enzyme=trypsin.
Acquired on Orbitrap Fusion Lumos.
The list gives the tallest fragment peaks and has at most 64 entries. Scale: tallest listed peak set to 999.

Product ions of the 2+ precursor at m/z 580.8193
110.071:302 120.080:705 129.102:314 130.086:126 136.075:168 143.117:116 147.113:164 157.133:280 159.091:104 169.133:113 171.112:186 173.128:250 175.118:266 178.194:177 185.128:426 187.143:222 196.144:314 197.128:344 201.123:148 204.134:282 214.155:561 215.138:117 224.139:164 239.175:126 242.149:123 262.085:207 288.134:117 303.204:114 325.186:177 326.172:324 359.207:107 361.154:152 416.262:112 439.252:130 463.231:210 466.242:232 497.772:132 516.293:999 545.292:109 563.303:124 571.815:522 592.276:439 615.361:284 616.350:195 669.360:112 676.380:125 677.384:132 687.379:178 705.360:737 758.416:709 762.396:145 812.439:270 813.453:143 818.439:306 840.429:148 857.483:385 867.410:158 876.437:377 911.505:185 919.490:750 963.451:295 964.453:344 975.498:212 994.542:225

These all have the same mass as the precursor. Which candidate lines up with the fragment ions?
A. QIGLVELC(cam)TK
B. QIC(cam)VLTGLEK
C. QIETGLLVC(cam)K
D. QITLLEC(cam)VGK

Selected: D, QITLLEC(cam)VGK. Matched b and y ions: 3 for A, 3 for B, 3 for C and 9 for D.

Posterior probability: 99%
Labelled peaks:
m/z 919.490: y8
m/z 705.360: y6
m/z 214.155: a2
m/z 571.815: precursor-H2O 2+
m/z 592.276: y5
m/z 326.172: b3-NH3
m/z 129.102: y1-H2O
m/z 818.439: y7
m/z 204.134: y2
m/z 463.231: y4
m/z 325.186: b3-H2O
m/z 224.139: b2-H2O
m/z 147.113: y1
m/z 840.429: b7-H2O
m/z 439.252: b4-NH3
m/z 130.086: y1-NH3
m/z 242.149: b2
m/z 303.204: y3
Probable second peptide in the scan: FGTVLTEHVAAAELGAR (3+, m/z 581.31): y1 175.118, y4 416.262, y7 687.379, y8 758.416, y9 857.483, y10 994.542